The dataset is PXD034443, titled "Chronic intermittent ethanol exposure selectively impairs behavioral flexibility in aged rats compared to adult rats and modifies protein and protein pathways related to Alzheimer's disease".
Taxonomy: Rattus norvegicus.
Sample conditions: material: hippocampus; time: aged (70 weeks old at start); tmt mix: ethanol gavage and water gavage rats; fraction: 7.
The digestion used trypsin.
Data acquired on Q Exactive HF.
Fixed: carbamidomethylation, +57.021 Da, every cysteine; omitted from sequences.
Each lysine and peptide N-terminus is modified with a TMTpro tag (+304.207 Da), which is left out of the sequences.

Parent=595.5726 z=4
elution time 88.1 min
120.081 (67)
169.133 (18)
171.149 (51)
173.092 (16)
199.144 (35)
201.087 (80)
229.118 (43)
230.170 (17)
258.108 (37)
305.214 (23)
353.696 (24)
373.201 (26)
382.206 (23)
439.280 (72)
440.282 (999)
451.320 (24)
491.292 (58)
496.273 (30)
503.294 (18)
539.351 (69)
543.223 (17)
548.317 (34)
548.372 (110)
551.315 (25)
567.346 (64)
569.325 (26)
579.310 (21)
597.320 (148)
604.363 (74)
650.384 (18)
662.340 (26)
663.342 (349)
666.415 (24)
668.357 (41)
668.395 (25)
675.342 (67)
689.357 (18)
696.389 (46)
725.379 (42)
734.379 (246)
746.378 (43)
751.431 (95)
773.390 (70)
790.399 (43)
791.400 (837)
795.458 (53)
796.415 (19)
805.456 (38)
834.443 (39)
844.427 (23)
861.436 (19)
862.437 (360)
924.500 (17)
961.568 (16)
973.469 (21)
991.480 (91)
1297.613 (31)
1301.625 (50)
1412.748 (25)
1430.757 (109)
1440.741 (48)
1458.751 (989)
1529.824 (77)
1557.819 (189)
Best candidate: DAIFPIPVACDAPCPK - good
PTMs: only the fixed ones
Formula: C95[13C]14H173N21[15N]4O29S2
Precursor error: -0.4 ppm
Explained intensity: 7%
Protein: Thrombospondin type-1 domain-containing protein 7A (Thsd7a, F1MA97)
Taxon: Rattus norvegicus
Residues whose order the peaks leave open: D1-I3, P5-I6, P7-A12, P13-C14
Peaks accounted for:
120.081 (67) (F immonium)
169.133 (18) (n/a)
171.149 (51) (n/a)
173.092 (16) (n/a)
199.144 (35) (n/a)
201.087 (80) (n/a)
229.118 (43) (n/a)
230.170 (17) (n/a)
258.108 (37) (n/a)
305.214 (23) (whole tag)
353.696 (24) (n/a)
373.201 (26) (n/a)
382.206 (23) (n/a)
439.280 (72) (n/a)
440.282 (999) (n/a)
451.320 (24) (y1+)
491.292 (58) (n/a)
496.273 (30) (n/a)
503.294 (18) (n/a)
539.351 (69) (n/a)
543.223 (17) (n/a)
548.317 (34) (n/a)
548.372 (110) (y2+)
551.315 (25) (n/a)
567.346 (64) (n/a)
569.325 (26) (n/a)
579.310 (21) (n/a)
597.320 (148) (n/a)
604.363 (74) (b3+)
650.384 (18) (n/a)
662.340 (26) (n/a)
663.342 (349) (n/a)
666.415 (24) (n/a)
668.357 (41) (n/a)
668.395 (25) (n/a)
675.342 (67) (n/a)
689.357 (18) (n/a)
696.389 (46) (n/a)
725.379 (42) (n/a)
734.379 (246) (n/a)
746.378 (43) (n/a)
751.431 (95) (b4+)
773.390 (70) (n/a)
790.399 (43) (n/a)
791.400 (837) (n/a)
795.458 (53) (n/a)
796.415 (19) (n/a)
805.456 (38) (y4+)
834.443 (39) (n/a)
844.427 (23) (n/a)
861.436 (19) (n/a)
862.437 (360) (n/a)
924.500 (17) (n/a)
961.568 (16) (b6+)
973.469 (21) (n/a)
991.480 (91) (n/a)
1297.613 (31) (n/a)
1301.625 (50) (n/a)
1412.748 (25) (n/a)
1430.757 (109) (n/a)
1440.741 (48) (n/a)
1458.751 (989) (n/a)
1529.824 (77) (n/a)
1557.819 (189) (n/a)